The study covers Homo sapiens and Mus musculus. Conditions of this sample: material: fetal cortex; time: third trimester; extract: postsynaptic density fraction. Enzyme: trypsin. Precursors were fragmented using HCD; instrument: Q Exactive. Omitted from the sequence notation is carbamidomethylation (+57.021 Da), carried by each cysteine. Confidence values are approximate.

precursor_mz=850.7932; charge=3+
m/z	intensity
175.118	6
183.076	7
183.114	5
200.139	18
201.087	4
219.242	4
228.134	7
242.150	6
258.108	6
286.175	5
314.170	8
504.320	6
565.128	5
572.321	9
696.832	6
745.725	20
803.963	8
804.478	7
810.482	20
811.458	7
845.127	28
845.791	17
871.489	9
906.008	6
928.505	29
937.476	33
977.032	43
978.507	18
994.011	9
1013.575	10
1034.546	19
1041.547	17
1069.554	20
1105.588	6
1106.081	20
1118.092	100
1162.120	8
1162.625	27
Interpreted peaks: y1 = 175.118; a2 = 200.139; b2 = 228.134; y7 = 810.482; prec-NH3 3+ = 845.127; y16 2+ = 928.505; y17 2+ = 977.032; y18 2+ = 1041.547; y19 2+ = 1105.588; y20 2+ = 1162.120
First choice: QVLQEPDFAQSLLRDPNTPIIR
Estimated confidence: probable, 90%
Not ruled out: none in contention
Formula: C113H184N32O35; Precursor mass error: -0.9 ppm; Backbone bonds with an ion: 7 of 21; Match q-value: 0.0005; Neutral mass: 2549.358 Da